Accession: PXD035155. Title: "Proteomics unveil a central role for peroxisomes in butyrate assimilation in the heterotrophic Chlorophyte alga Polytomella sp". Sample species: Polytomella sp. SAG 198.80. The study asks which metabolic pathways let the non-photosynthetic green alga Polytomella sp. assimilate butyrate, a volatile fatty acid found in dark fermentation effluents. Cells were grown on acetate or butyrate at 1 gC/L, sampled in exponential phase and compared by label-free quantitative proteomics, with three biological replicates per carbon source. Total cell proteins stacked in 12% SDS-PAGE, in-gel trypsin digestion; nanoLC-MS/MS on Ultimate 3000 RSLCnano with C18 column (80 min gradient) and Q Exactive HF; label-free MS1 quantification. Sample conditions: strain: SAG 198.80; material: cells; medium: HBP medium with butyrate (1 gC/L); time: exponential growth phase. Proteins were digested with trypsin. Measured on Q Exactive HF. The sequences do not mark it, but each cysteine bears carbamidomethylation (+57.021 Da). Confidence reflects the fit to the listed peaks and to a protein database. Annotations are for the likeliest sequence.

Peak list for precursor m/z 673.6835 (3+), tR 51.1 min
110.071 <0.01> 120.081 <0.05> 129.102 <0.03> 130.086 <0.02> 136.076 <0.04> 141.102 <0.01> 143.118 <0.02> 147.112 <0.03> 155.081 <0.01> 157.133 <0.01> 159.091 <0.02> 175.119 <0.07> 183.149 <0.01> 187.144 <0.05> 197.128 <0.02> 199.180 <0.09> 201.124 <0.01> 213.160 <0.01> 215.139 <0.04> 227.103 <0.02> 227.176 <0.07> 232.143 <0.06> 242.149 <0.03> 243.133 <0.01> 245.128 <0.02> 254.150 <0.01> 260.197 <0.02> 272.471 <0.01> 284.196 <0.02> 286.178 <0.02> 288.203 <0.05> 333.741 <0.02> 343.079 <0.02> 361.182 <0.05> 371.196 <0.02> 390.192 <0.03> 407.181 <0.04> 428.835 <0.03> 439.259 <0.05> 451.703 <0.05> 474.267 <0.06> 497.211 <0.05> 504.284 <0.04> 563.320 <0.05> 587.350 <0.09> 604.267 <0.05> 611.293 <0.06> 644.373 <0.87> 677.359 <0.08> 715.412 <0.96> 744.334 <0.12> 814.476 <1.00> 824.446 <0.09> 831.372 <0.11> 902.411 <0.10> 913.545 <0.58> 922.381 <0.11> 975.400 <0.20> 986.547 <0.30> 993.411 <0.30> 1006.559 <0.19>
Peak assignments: y1 +R 175.12; y2 +G 232.14; y3 +E 361.18; y4 +L 474.27; y5 +I 587.35; y6 +G 644.37; y7 +A 715.41; y8 +V 814.48; y9 +V 913.55; b2 +TL 215.14; b3 +A 286.18; b9 922.38; b10 +A 993.41; b2-H2O 197.13; b8-H2O 744.33; b10-H2O 975.40; a2 187.14; internal IL-CO 199.18; internal LV 213.16; internal IL 227.18; internal AGI 242.15; internal LE 243.13; internal ALV 284.20
Possible sequences:
#1 TLACGTGTCALVVAGILEGR [99%]
Modified residues: only the fixed ones | Formula: C84H147N25O28S2 | Calculated mass: 2018.0289 Da | Precursor error: -0.1 ppm | Residues the ladder does not order: T1-L2, C4-C9